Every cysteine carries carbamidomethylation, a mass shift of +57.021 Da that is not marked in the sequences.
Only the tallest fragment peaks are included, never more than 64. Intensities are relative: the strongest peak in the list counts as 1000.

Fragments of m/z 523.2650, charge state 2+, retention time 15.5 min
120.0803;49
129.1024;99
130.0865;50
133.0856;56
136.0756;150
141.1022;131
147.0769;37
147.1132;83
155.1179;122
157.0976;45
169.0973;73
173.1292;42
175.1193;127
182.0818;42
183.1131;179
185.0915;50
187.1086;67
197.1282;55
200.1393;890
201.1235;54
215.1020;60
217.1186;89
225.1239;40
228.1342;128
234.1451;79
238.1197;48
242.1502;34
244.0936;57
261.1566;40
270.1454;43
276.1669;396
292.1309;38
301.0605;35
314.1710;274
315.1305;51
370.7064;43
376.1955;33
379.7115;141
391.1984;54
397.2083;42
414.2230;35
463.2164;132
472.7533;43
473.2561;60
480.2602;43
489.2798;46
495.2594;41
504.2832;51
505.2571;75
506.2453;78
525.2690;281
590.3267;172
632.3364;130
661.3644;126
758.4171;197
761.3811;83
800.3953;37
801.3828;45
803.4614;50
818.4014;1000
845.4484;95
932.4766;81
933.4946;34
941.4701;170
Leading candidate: NIGEQIDTR [99%]
Modifications: none
Precursor mass error: -4.3 ppm
Share of listed intensity explained: 42%
Backbone bonds with an ion: 7 of 8
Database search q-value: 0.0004
Fragment assignments: 175.1193 (y1); 200.1393 (a2); 228.1342 (b2); 242.1502 (internal-QI); 276.1669 (y2); 315.1305 (internal-GEQ); 391.1984 (y3); 504.2832 (y4); 632.3364 (y5); 761.3811 (y6); 800.3953 (y7-H2O); 801.3828 (y7-NH3); 818.4014 (y7)
Further peaks fit a co-eluting peptide: LSSPATLNSR (2+), giving 201.1235 (b2); 376.1955 (y3); 489.2798 (y4); 590.3267 (y5); 661.3644 (y6); 758.4171 (y7); 845.4484 (y8); 932.4766 (y9)

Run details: Proteins were subjected to digestion with trypsin. The peptide ions were fragmented by HCD; the mass spectrometer was Orbitrap Exploris 240.